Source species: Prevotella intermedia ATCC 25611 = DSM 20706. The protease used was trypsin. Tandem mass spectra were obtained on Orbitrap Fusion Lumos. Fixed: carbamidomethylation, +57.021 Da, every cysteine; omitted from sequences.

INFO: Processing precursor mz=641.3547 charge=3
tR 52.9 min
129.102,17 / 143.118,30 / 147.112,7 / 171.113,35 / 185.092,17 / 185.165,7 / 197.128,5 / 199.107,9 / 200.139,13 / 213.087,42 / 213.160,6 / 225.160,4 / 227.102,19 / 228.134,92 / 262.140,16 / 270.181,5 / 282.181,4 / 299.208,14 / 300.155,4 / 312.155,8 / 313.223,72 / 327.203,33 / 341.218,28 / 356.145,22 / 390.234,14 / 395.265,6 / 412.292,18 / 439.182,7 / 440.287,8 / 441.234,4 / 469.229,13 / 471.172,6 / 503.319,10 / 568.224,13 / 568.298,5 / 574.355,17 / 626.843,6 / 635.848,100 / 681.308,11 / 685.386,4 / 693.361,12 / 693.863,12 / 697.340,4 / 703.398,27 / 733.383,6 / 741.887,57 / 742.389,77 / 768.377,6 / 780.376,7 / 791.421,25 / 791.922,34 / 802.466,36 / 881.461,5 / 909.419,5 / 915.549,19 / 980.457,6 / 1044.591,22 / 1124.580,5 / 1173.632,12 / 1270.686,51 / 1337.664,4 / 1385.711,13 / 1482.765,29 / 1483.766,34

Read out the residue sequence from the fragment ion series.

The precursor at m/z 641.3547, charge 3+, has a neutral mass of 1921.042 Da.

Beginning at water plus a proton (19.018), read the y ions from the C-terminus:
y1 147.112: +128.094 = K
y2 262.140: +115.028 = D
y3 390.234: +128.094 = K
y4 503.319: +113.085 = L/I
y5 574.355: +71.036 = A
y6 703.398: +129.043 = E
y7 802.466: +99.068 = V
y8 915.549: +113.083 = L/I
y9 1044.591: +129.042 = E
y10 1173.632: +129.041 = E
y11 1270.686: +97.054 = P
y12 1385.711: +115.025 = D
y13 1482.765: +97.054 = P
The last y ion falls 439.28 short of MH+, which corresponds to residues not identified by this step

Reading the b ions from the N-terminus, with a proton (1.007) as the start:
b2 171.113: +170.106 = a gap consistent with A + V, or G + L/I
b3 228.134: +57.021 = G
b4 341.218: +113.084 = L/I
b5 440.287: +99.069 = V

From these steps alone: [gap 170.106]GLVPDPEELVEALKDK. I and L are not distinguished.

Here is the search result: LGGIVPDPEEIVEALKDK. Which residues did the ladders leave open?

Gap 170.106 -> LG (170.106)
Peptide mass: 1921.041 Da (calculated).

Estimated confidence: 99%
Identified fragments: [(635.848, "y11²⁺"), (228.134, "b3"), (742.389, "y13²⁺ isotope"), (313.223, "a4"), (741.887, "y13²⁺"), (1270.686, "y11"), (213.087, "internal-PD"), (802.466, "y7"), (171.113, "b2"), (1483.766, "y13 isotope"), (791.922, "y14²⁺ isotope"), (327.203, "internal-GGIV"), (143.118, "a2"), (1482.765, "y13"), (341.218, "b4"), (703.398, "y6"), (791.421, "y14²⁺"), (356.145, "internal-PEE"), (1044.591, "y9"), (227.102, "internal-PE"), (915.549, "y8"), (412.292, "a5"), (574.355, "y5"), (129.102, "y1-H2O"), (185.092, "internal-PD-CO"), (262.140, "y2"), (390.234, "y3"), (568.224, "internal-PDPEE"), (200.139, "a3"), (1385.711, "y12"), (469.229, "internal-PEEI"), (693.863, "y12²⁺ isotope"), (1173.632, "y10"), (693.361, "y12²⁺"), (681.308, "internal-PDPEEI"), (503.319, "y4"), (199.107, "internal-PE-CO"), (440.287, "b5"), (312.155, "internal-VPD"), (439.182, "internal-PDPE"), (185.165, "internal-IV-CO"), (147.112, "y1"), (626.843, "y11-H2O²⁺"), (213.160, "internal-IV"), (471.172, "internal-DPEE"), (270.181, "internal-GIV"), (568.298, "internal-PEEIV"), (197.128, "internal-VP"), (300.155, "internal-VEA"), (685.386, "y6-H2O"), (697.340, "internal-PEEIVE")]